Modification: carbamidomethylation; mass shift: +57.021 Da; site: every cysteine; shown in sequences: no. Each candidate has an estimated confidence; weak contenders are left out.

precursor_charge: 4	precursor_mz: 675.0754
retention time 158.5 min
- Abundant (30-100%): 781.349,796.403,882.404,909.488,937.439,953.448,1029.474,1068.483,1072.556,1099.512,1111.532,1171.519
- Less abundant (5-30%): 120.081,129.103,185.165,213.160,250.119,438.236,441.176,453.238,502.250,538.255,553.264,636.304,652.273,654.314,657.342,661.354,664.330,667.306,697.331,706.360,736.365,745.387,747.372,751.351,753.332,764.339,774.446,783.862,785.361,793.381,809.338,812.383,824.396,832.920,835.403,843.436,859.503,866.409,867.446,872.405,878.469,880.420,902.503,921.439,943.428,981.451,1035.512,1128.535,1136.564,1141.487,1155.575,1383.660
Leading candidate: VIMSAPPKDDTPMFVMGVNNDQYK (confidence 0.90)
Formula: C118H185N29O37S3
Mass error: +2.8 ppm
Explained intensity: 31%
Bond coverage: 11 of 23
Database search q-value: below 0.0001
Observed mass: 2696.272 Da
Order not shown by the fragments: V1-I2, S4-T11, P12-M13, F14-V15, Q22-K24
Fragment assignments:
ion	m/z
y3	438.24
y4	553.26
y5	667.31
y6	781.35
y7	880.42
y8	937.44
y9	1068.48
y21^3	785.36
b2	213.16
b11	1155.58
b13	1383.66
y1-H2O	129.10
a2	185.17
int. PPKDDT	654.31
imm. F	120.08
Probable second peptide in the scan: NYYLVMEVYR (2+, m/z 675.33): b3 441.18, y6 796.40, y7 909.49, y8 1072.56

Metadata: Species listed for the study: Homo sapiens and Toxoplasma gondii RH. For digestion, trypsin was used. Spectra from Q Exactive HF.